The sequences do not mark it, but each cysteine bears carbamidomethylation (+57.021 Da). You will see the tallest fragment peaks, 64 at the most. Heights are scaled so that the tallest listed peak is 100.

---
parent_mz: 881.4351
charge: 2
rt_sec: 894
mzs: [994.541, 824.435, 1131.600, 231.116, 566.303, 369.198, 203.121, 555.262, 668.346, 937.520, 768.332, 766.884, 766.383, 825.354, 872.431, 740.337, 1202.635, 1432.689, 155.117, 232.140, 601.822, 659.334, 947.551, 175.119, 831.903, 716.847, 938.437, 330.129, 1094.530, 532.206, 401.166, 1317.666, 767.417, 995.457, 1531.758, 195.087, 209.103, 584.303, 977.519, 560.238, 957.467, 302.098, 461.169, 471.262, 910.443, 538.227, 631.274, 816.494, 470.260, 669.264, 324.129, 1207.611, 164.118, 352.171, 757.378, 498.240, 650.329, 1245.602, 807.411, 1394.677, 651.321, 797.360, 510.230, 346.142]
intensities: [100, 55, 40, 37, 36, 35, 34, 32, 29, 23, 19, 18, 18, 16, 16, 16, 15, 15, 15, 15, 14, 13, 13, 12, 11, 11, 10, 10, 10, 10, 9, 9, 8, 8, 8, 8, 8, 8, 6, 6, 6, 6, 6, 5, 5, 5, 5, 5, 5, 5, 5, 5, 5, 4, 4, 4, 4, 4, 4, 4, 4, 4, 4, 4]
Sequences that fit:
#1 VMVDDAHGLGVIGEHGR (0.99)
Mods: none; Chemical formula: C74H120N24O24S; Calculated monoisotopic mass: 1760.8628 Da; Precursor mass error: -4.1 ppm; Source protein: Putative 8-amino-7-oxononanoate synthase/2-amino-3-ketobutyrate coenzyme A ligase (Cst_c23550, L7VM73); Neutral mass: 1760.856 Da; Residues whose order the peaks leave open: none
Peak assignments: 175.12: y1 | 232.14: y2 | 369.20: y3 | 498.24: y4 | 555.26: y5 | 668.35: y6 | 767.42: y7 | 824.44: y8 | 937.52: y9 | 994.54: y10 | 1131.60: y11 | 566.30: y11++ | 1202.64: y12 | 601.82: y12++ | 1317.67: y13 | 659.33: y13++ | 1432.69: y14 | 716.85: y14++ | 1531.76: y15 | 766.38: y15++ | 831.90: y16++ | 231.12: b2 | 560.24: b5 | 631.27: b6 | 768.33: b7 | 825.35: b8 | 938.44: b9 | 995.46: b10 | 1094.53: b11 | 1207.61: b12 | 352.17: y3-NH3 | 651.32: y6-NH3 | 807.41: y8-NH3 | 977.52: y10-NH3 | 757.38: y15-H2O++ | 203.12: a2 | 740.34: a7 | 797.36: a8 | 910.44: a9 | 872.43: prec-H2O++ | 195.09: int HG | 209.10: int AH | 302.10: int DDA | 324.13: int DAH | 330.13: int VDD | 346.14: int MVD | 401.17: int VDDA | 461.17: int MVDD | 766.88: y15++ isotope

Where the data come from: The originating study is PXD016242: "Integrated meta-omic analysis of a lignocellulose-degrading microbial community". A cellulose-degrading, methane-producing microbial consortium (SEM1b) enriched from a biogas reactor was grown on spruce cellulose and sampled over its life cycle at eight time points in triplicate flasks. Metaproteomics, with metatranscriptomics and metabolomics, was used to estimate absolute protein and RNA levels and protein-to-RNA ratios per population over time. Experimental condition: organism: SEM1b microbial consortium (Ruminiclostridium thermocellum, Coprothermobacter proteolyticus, Methanothermobacter thermautotrophicus and others); material: cells from culture; medium: spruce cellulose medium; time: 18 h. The proteins were cleaved with trypsin. Instrument: Q Exactive, HCD.